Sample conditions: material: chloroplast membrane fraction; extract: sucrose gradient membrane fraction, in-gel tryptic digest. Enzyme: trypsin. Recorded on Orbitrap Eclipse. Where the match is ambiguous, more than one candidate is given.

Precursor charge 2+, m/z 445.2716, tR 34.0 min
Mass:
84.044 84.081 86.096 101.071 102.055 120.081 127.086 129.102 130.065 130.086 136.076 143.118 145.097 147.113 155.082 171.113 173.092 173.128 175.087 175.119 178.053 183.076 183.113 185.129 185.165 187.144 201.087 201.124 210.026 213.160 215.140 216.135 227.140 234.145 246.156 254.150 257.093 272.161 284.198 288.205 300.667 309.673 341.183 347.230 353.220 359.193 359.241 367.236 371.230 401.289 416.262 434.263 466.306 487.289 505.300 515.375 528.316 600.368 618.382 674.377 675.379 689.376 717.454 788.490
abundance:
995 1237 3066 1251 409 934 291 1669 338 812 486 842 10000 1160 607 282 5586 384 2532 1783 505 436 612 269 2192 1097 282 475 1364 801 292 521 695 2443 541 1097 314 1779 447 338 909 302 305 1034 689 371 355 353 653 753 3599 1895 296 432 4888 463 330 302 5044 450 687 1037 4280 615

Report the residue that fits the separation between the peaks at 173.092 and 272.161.
The two peaks differ by 99.069; this matches valine (V), residue mass 99.068.

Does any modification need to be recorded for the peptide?
No, none to report.

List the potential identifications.
TAVIASLSK
P(correct): 99%
Alternatives: none

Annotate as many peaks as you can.
K-17 immonium = 84.081 | L/I immonium = 86.096 | y1-18 = 129.102 | y1-17 = 130.086 | int AV-28 = 143.118 | a2 = 145.097 | y1 = 147.113 | b2-18 = 155.082 | int AV = 171.113 | b2 = 173.092 | int SL-28 = 173.128 | int SL-18 = 183.113 | int IA = 185.129 | int VI-28 = 185.165 | int SL = 201.124 | int VI = 213.160 | y2-18 = 216.135 | y2 = 234.145 | b3-18 = 254.150 | b3 = 272.161 | int AVI = 284.198 | y3 = 347.230 | int ASLS = 359.193 | b4-18 = 367.236 | int VIAS = 371.230 | y4 = 434.263 | y5-18 = 487.289 | y5 = 505.300 | y6-18 = 600.368 | y6 = 618.382 | y7 = 717.454 | y8 = 788.490

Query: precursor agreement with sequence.
The calculated m/z is 445.2713, so the error is +0.7 ppm.

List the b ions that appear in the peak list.
b2 and b3.

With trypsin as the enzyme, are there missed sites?
There are none.